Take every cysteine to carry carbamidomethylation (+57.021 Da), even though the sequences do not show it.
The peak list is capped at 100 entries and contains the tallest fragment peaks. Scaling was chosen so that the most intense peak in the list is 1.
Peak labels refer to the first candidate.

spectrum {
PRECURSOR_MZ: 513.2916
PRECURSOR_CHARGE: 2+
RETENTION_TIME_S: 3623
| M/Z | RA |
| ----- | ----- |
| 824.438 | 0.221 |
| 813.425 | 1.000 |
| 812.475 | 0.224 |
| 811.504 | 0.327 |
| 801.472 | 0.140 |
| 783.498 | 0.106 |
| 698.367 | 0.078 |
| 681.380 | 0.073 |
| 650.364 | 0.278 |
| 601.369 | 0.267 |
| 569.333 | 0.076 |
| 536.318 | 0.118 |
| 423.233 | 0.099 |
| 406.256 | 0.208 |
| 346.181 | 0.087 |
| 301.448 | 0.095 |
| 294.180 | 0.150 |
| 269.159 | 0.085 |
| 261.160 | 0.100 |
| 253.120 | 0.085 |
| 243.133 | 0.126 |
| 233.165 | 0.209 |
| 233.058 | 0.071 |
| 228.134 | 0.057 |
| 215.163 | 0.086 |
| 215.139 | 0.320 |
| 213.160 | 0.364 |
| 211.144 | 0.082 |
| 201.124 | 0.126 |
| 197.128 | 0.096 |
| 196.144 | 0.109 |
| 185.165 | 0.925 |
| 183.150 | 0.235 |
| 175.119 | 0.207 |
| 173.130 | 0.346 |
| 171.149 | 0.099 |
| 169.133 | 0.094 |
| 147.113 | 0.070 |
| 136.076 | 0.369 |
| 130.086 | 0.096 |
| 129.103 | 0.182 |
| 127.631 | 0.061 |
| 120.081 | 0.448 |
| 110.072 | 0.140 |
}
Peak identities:
mz,ion
175.119,y1+ +R
423.233,y3+ +FT
536.318,y4+ +L
650.364,y5+ +N
813.425,y6+ +Y
213.160,b2+ +VI
185.165,a2+
228.134,NL internal
233.165,LF-CO internal
261.160,LF internal
120.081,imm(F)
136.076,imm(Y)
Peptide: VIYNLFTR, probability 0.98
Molecular formula: C49H76N12O12
Theoretical neutral mass: 1024.5706 Da
Precursor error: -1.9 ppm
Share of listed intensity explained: 48%
Bonds covered: 5 of 7
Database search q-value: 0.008
Source protein: Actopaxin (parvaa, Q6DRM4)
Protein positions: 360-367
Order not fixed by the main ion series: V1-I2, F6-T7

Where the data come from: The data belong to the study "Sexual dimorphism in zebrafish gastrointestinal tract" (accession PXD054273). Source organism: Danio rerio. Enzyme: trypsin. For these measurements the instrument was Q Exactive HF and fragmentation was done by HCD.